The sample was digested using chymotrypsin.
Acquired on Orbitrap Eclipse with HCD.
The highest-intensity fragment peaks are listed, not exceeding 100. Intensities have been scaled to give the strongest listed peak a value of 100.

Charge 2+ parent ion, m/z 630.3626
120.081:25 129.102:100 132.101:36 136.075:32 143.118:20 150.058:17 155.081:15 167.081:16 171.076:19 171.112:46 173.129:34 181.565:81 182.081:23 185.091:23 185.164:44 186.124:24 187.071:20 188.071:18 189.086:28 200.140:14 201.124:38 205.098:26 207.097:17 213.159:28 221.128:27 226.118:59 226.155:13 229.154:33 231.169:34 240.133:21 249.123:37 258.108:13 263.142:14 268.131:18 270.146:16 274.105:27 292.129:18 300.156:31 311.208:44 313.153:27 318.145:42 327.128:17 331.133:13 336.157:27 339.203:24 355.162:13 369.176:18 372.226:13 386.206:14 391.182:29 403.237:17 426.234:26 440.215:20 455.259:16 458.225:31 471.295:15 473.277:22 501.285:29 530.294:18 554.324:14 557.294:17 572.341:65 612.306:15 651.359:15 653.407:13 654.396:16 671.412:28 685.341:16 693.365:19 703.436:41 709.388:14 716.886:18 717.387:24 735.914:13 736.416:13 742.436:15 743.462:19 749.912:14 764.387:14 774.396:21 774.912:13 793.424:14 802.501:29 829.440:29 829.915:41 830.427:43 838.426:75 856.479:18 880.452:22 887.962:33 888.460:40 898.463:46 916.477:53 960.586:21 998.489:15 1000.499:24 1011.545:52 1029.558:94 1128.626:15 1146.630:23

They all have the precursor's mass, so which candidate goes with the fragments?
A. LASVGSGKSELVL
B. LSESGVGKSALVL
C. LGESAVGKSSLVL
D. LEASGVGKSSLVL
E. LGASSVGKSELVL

The peptide is LGESAVGKSSLVL (C).

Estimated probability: 0.99
Identified fragments:
m/z 132.101: y1
m/z 231.169: y2
m/z 703.436: y7
m/z 802.501: y8
m/z 1146.630: y12
m/z 171.112: b2
m/z 300.156: b3
m/z 458.225: b5
m/z 557.294: b6
m/z 829.440: b9
m/z 916.477: b10
m/z 1029.558: b11
m/z 1128.626: b12
m/z 213.159: y2-H2O
m/z 369.176: b4-H2O
m/z 440.215: b5-H2O
m/z 898.463: b10-H2O
m/z 1011.545: b11-H2O
m/z 143.118: a2
m/z 274.105: internal GES
m/z 372.226: internal VGKS